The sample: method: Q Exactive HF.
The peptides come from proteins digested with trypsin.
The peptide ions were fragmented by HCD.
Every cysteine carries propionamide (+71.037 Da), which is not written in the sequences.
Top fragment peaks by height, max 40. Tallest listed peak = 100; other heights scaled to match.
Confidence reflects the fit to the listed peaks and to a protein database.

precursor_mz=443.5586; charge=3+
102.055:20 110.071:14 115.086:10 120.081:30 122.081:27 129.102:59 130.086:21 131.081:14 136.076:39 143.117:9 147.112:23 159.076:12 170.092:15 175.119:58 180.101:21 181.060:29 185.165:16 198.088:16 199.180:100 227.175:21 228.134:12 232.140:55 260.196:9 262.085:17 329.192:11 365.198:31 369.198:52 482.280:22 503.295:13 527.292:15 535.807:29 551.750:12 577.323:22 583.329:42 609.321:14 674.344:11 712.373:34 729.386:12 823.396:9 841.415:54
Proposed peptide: LLNM(ox)EETLHGR, 99%
Precursor error: -1.1 ppm
Explained intensity: 50%
Observed mass: 1327.654 Da
Order not fixed by the main ion series: N3-M4
What each peak is:
199.180  a2
175.119  y1
232.140  y2
841.415  y7
369.198  y3
583.329  y5
712.373  y6
482.280  y4
227.175  b2
102.055  E immonium
262.085  int. NM(ox)
110.071  H immonium
228.134  int. LN
551.750  y9++